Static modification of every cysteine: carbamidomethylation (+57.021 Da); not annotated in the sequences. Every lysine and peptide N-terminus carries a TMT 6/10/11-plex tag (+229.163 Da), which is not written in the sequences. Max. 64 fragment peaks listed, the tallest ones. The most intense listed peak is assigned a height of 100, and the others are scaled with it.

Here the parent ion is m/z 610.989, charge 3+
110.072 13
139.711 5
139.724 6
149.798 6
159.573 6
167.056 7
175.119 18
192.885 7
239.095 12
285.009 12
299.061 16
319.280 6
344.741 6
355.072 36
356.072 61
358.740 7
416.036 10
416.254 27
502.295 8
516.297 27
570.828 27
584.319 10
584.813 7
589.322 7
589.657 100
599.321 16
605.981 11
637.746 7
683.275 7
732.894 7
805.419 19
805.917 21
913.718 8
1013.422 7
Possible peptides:
1. KEDAEHM[Oxidation]AAAQR | probable, 90%
Explained intensity: 30%
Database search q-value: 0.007
Source protein: ARF guanine nucleotide exchange factor 2 (ARFGEF2, A0A8V0ZYW9)
Protein positions: 1581-1592
Species: Gallus gallus
Order not shown by the fragments: K1-E2, A4-Q11
What each peak is:
175.119: y1
358.740: b2²⁺
416.254: b3²⁺
589.657: prec-CH4SO³⁺
110.072: H immonium

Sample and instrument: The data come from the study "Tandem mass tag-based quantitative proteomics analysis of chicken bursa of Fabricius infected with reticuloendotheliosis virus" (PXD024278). The sample was obtained from Gallus gallus. The protein sample was treated with trypsin for digestion. Mass spectrometer: Q Exactive Plus. Fragmentation method: HCD.